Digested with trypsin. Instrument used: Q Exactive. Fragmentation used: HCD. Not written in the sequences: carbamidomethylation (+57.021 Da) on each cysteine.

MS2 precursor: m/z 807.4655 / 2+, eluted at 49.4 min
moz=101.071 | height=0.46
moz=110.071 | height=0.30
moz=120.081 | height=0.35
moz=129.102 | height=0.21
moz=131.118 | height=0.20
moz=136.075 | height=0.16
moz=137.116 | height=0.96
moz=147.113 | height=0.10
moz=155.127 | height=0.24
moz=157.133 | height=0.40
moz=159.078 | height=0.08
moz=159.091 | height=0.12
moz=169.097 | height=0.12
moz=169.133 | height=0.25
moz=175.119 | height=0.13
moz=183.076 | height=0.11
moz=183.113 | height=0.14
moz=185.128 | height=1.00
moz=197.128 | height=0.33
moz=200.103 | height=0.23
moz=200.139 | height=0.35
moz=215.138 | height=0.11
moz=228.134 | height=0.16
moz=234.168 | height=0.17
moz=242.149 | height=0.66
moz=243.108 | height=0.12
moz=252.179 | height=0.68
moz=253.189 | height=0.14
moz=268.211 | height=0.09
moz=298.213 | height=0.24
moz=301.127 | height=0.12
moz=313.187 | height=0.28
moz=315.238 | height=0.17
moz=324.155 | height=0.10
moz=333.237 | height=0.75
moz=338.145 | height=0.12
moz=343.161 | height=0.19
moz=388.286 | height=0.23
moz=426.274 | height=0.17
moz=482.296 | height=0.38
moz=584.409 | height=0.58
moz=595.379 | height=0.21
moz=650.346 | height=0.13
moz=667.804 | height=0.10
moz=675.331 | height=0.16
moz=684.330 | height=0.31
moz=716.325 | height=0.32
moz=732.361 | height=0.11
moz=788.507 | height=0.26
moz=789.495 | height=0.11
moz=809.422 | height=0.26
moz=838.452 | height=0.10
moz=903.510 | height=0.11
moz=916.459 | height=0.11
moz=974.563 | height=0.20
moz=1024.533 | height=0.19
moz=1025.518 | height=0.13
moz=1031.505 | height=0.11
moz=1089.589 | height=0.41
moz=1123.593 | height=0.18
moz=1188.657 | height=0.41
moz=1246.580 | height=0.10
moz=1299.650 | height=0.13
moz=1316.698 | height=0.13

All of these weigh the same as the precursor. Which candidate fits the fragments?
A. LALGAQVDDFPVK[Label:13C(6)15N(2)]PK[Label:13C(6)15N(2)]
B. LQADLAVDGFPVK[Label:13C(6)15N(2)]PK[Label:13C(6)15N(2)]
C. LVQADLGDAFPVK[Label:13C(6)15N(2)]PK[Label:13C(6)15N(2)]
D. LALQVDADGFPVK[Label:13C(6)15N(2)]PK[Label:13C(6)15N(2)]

Option D, LALQVDADGFPVK[Label:13C(6)15N(2)]PK[Label:13C(6)15N(2)].

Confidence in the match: 99%
Annotation: 101.071 [immonium Q] | 120.081 [immonium F] | 137.116 [y1-H2O] | 155.127 [y1] | 157.133 [a2] | 185.128 [b2] | 234.168 [y2-H2O] | 252.179 [y2] | 298.213 [b3] | 313.187 [internal-ALQ] | 333.237 [internal-PVK[Label:13C(6)15N(2)]] | 343.161 [internal-QVD] | 388.286 [y3] | 426.274 [b4] | 584.409 [y5] | 650.346 [y12-NH3^2] | 788.507 [y7] | 974.563 [y9] | 1089.589 [y10] | 1188.657 [y11]